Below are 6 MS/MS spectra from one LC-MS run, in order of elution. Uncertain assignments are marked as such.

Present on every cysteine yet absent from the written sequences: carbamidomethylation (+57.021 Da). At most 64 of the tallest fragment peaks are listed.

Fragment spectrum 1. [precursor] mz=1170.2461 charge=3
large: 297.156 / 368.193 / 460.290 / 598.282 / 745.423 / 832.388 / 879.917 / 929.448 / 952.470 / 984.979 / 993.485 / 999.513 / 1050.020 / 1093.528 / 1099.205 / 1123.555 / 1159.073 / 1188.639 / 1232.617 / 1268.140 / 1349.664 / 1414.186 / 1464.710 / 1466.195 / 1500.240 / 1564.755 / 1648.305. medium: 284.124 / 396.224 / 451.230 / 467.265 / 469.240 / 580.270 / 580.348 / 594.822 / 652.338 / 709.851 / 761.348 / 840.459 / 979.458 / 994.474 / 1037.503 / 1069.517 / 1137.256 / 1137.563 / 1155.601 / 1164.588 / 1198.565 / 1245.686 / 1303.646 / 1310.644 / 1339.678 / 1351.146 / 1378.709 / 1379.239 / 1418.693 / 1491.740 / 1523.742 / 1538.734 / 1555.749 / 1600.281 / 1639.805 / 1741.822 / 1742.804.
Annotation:
460.290 → y4
745.423 → y7 +AVD
1188.639 → y11
594.822 → y11(2+)
652.338 → y12(2+) +D
1418.693 → y13 +D
709.851 → y13(2+)
879.917 → y16(2+) +PQD
929.448 → y17(2+) +V
993.485 → y18(2+) +Q
1050.020 → y19(2+) +I
1123.555 → y20(2+) +F
1159.073 → y21(2+) +A
1232.617 → y22(2+) +F
1268.140 → y23(2+) +A
1349.664 → y24(2+) +Y
1414.186 → y25(2+) +E
1464.710 → y26(2+) +T
1500.240 → y27(2+) +A
1648.305 → y30(2+) +PAQ
1099.205 → y30(3+)
580.348 → b6
1741.822 → y16-NH3
984.979 → y18-NH3(2+)
1555.749 → y28-NH3(2+)
1639.805 → y30-NH3(2+)
297.156 → PAQ internal
368.193 → PAQA internal
469.240 → PAQAT internal
598.282 → PAQATE internal
Ranking:
1. VLPAQATEYAFAFIQVPQDDDARTDAVDSVVR picked at isotope +1: 80%
2. VLPAQ[Deamidated]ATEYAFAFIQVPQDDDARTDAVDSVVR: 10%

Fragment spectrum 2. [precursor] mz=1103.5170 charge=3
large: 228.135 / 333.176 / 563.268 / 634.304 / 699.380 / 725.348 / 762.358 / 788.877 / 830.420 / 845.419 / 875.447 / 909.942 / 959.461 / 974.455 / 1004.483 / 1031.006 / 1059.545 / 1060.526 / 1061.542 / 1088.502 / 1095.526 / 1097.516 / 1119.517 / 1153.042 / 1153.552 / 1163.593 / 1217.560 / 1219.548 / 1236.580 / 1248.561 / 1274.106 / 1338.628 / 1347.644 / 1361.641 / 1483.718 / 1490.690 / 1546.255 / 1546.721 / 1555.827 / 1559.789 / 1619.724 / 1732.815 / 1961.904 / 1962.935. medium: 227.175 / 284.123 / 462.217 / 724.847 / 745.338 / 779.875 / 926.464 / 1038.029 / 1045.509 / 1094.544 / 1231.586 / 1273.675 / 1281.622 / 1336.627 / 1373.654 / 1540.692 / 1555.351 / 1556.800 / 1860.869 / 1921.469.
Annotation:
333.176 → y3 +DAK
462.217 → y4 +E
563.268 → y5 +T
634.304 → y6 +A
762.358 → y7 +Q
875.447 → y8 +L
1004.483 → y9 +E
1119.517 → y10 +D
1248.561 → y11 +E
1361.641 → y12 +L
1490.690 → y13 +E
1619.724 → y14 +E
1732.815 → y15 +L
1860.869 → y16 +Q
1961.904 → y17 +T
1045.509 → y18(2+) +K
699.380 → b6
830.420 → b7 +M
959.461 → b8 +E
1088.502 → b9 +E
1219.548 → b10 +M
1347.644 → b11 +K
724.847 → b12(2+) +T
788.877 → b13(2+) +Q
845.419 → b14(2+) +L
909.942 → b15(2+) +E
974.455 → b16(2+) +E
1031.006 → b17(2+) +L
1095.526 → b18(2+) +E
1153.042 → b19(2+) +D
1217.560 → b20(2+) +E
1274.106 → b21(2+) +L
1373.654 → b23(2+) +QA
745.338 → y7-NH3
779.875 → b13-H2O(2+)
1097.516 → parent-H2O(3+)
725.348 → b12(2+) isotope
1153.552 → b19(2+) isotope
Ranking:
1. RALETQMEEMKTQLEELEDELQATEDAK: 99%

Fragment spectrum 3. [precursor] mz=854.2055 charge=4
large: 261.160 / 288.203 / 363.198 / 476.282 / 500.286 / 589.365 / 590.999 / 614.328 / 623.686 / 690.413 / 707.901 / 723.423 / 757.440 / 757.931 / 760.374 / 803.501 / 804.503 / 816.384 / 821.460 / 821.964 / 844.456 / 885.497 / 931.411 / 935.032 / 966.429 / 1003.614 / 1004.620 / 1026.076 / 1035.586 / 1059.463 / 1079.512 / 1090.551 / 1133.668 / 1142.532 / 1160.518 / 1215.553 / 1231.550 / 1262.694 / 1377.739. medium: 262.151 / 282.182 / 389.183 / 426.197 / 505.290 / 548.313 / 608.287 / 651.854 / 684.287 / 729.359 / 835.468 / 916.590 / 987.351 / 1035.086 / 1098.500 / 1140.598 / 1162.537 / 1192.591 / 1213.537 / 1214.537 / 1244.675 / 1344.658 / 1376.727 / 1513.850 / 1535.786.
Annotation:
288.203 → y2 +LR
500.286 → y4 +PD
614.328 → y5 +N
729.359 → y6 +D
816.384 → y7 +S
931.411 → y8 +D
1059.463 → y9 +Q
1160.518 → y10 +T
1231.550 → y11 +A
1344.658 → y12 +L
261.160 → b2 +LF
707.901 → b12(2+)
1513.850 → b13 +V
757.440 → b13(2+)
505.290 → b13(3+)
821.460 → b14(2+) +Q
885.497 → b15(2+) +Q
935.032 → b16(2+) +V
623.686 → b16(3+)
1035.086 → b18(2+) +LS
1213.537 → y11-H2O
1214.537 → y11-NH3
1026.076 → b18-H2O(2+)
821.964 → b14(2+) isotope
1035.586 → b18(2+) isotope
Ranking:
1. LFLKKPSETQELVQQVLSLATQDSDNPDLR picked at isotope +1: 90%

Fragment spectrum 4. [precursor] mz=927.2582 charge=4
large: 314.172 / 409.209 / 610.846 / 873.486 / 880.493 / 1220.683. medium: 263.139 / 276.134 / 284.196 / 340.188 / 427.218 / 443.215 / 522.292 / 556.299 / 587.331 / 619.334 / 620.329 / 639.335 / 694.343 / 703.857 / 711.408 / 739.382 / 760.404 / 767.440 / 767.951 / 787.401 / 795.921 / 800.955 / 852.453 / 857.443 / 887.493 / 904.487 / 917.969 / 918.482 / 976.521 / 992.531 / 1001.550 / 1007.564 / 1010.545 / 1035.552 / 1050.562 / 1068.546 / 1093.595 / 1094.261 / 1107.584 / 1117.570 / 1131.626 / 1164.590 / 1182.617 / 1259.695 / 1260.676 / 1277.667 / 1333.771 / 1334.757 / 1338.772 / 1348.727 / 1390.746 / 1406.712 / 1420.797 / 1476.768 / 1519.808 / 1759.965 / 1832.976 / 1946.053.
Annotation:
873.486 → y8
1010.545 → y9 +H
1333.771 → y12 +LPI
1420.797 → y13 +S
767.440 → y14(2+) +I
1759.965 → y16 +PE
880.493 → y16(2+)
587.331 → y16(3+)
1001.550 → y18(2+) +EI
1050.562 → y28(3+)
1093.595 → y29(3+) +E
314.172 → b3 +IAE
556.299 → b5 +LE
857.443 → b8 +MGL
1107.584 → b10 +LH
1220.683 → b11 +L
610.846 → b11(2+)
1348.727 → b12 +Q
1476.768 → b13 +Q
795.921 → b14(2+) +N
852.453 → b15(2+) +I
1832.976 → b16 +E
1946.053 → b17 +I
992.531 → y9-H2O
787.401 → b14-NH3(2+)
284.196 → GLL internal
340.188 → EIP internal
427.218 → PEIS internal
443.215 → AELE internal
Ranking:
1. IAELEMGLLHLQQNIEIPEISLPIHPMITNVAK picked at isotope +1: 90%

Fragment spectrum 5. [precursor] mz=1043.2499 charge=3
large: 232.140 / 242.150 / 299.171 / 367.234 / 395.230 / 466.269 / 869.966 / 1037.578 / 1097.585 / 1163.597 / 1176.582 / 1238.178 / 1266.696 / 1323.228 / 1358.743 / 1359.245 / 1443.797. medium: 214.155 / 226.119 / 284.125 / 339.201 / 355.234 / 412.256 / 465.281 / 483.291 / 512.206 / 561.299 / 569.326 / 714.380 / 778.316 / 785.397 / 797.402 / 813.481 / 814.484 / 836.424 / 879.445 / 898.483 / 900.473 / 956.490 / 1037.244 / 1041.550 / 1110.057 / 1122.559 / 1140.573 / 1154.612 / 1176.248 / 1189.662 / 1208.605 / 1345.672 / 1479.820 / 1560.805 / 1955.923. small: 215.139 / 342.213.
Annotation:
232.140 → y2 +GR
561.299 → y5 +LTD
869.966 → y15(2+)
1097.585 → y20(2+)
1238.178 → y23(2+) +PAL
1266.696 → y24(2+) +G
1323.228 → y25(2+) +L
1358.743 → y26(2+) +A
1443.797 → y28(2+) +GL
242.150 → b2 +QL
299.171 → b3 +G
412.256 → b4 +L
483.291 → b5 +A
395.230 → b4-NH3
465.281 → b5-H2O
466.269 → b5-NH3
214.155 → a2
1037.244 → parent-H2O(3+)
1037.578 → parent-NH3(3+)
215.139 → LT internal
226.119 → PQ internal
339.201 → LPQ internal
355.234 → LGLA internal
1359.245 → y26(2+) isotope
Ranking:
1. QLGLALGPALGLLGDPFRPLPQQVN[Deamidated]LTDGR: 45%
2. QLGLALGPALGLLGDPFRPLPQQ[Deamidated]VNLTDGR: 25%
3. QLGLALGPALGLLGDPFRPLPQ[Deamidated]QVNLTDGR: 20%

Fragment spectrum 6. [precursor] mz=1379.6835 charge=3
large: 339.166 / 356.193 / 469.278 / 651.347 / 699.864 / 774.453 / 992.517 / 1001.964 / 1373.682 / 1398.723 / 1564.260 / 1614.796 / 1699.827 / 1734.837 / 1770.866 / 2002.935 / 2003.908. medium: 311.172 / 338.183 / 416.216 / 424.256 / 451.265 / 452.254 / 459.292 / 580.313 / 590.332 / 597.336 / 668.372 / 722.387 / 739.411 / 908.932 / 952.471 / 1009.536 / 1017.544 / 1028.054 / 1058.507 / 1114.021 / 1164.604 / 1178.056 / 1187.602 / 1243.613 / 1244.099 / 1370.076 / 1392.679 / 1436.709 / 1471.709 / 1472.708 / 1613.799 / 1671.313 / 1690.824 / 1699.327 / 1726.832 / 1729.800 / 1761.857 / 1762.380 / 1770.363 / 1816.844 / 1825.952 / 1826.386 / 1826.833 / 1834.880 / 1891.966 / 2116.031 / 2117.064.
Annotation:
459.292 → y4
590.332 → y5 +M
774.453 → y7 +AL
1017.544 → y9 +QD
1164.604 → y10 +F
651.347 → y11(2+) +H
1398.723 → y12 +P
699.864 → y12(2+)
1614.796 → y14 +TD
1729.800 → y15 +D
1816.844 → y16 +S
908.932 → y16(2+)
2002.935 → y18 +GE
1001.964 → y18(2+)
2116.031 → y19 +I
1058.507 → y19(2+)
1392.679 → y25(2+)
1471.709 → y27(2+) +AS
1564.260 → y29(2+) +GQ
1613.799 → y30(2+) +V
1699.327 → y32(2+) +GN
1734.837 → y33(2+) +A
1770.363 → y34(2+) +A
356.193 → b3 +QNL
469.278 → b4 +L
597.336 → b5 +Q
668.372 → b6 +A
739.411 → b7 +A
1009.536 → b10 +GNV
1114.021 → y20-NH3(2+)
1178.056 → y21-NH3(2+)
1690.824 → y32-NH3(2+)
1761.857 → y34-NH3(2+)
338.183 → b3-H2O
339.166 → b3-NH3
451.265 → b4-H2O
452.254 → b4-NH3
580.313 → b5-NH3
722.387 → b7-NH3
992.517 → b10-NH3
1373.682 → parent-NH3(3+)
1699.827 → y32(2+) isotope
1770.866 → y34(2+) isotope
Ranking:
1. QNLLQAAGNVGQASGELLQQIGESDTDPHFQDALMQLAK picked at isotope +1: 90%

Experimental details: The specimen is from Homo sapiens. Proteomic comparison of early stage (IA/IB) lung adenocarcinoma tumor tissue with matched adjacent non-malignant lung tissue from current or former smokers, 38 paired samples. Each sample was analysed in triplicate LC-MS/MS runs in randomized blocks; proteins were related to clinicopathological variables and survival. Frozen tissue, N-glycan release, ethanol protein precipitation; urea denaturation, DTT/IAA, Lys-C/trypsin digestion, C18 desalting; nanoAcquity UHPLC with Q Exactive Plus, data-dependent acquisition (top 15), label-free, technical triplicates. The digest was prepared with trypsin. Fragmentation type: HCD.